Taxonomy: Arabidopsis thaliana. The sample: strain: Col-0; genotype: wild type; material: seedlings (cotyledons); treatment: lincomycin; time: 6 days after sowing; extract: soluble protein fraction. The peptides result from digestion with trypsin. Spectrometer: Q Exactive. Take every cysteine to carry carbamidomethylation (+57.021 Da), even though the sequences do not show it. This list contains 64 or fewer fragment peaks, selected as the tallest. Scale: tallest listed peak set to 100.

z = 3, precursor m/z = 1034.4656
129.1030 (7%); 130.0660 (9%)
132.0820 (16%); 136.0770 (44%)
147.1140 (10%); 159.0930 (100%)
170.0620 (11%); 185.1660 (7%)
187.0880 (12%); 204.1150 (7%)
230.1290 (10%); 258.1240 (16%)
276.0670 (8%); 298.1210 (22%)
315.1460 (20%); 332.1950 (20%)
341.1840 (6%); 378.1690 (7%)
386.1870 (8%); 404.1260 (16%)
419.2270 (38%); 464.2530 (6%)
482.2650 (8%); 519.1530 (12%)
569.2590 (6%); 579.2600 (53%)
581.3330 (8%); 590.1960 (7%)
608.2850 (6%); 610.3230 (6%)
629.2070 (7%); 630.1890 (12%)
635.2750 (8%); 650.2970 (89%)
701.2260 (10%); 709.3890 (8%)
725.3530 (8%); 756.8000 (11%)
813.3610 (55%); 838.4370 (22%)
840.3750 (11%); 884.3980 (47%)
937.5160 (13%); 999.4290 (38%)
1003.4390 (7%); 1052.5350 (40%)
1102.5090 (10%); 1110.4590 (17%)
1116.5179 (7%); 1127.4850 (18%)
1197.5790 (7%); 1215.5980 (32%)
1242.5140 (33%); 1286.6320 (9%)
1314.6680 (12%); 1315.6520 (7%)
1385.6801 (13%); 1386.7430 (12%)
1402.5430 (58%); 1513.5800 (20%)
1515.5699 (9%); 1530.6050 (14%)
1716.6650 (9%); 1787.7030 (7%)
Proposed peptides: {"VLGPDVQEVDYVAWQCDQDAYACSGQK": 0.99}
Modified residues: only the fixed ones
Calculated mass: 3100.3543 Da
Intensity explained: 78%
Cleavages seen: 19 of 26
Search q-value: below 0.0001
What each peak is:
129.1030	y1-H2O
136.0770	immonium Y
147.1140	y1
159.0930	immonium W
185.1660	a2
230.1290	AW-CO internal
258.1240	AW internal
276.0670	CD internal
315.1460	WQ internal
332.1950	y3
378.1690	VDY internal
386.1870	AWQ internal
404.1260	QCD internal
419.2270	y4
464.2530	b5-H2O
482.2650	b5
519.1530	CDQD internal
569.2590	PDVQE internal
579.2600	y5
581.3330	b6
650.2970	y6
709.3890	b7
756.8000	y13-H2O^2
813.3610	y7
838.4370	b8
884.3980	y8
999.4290	y9
1052.5350	b10
1110.4590	y10-NH3
1127.4850	y10
1197.5790	b11-H2O
1215.5980	b11
1242.5140	y11
1314.6680	b12
1402.5430	y12
1513.5800	y13-NH3
1530.6050	y13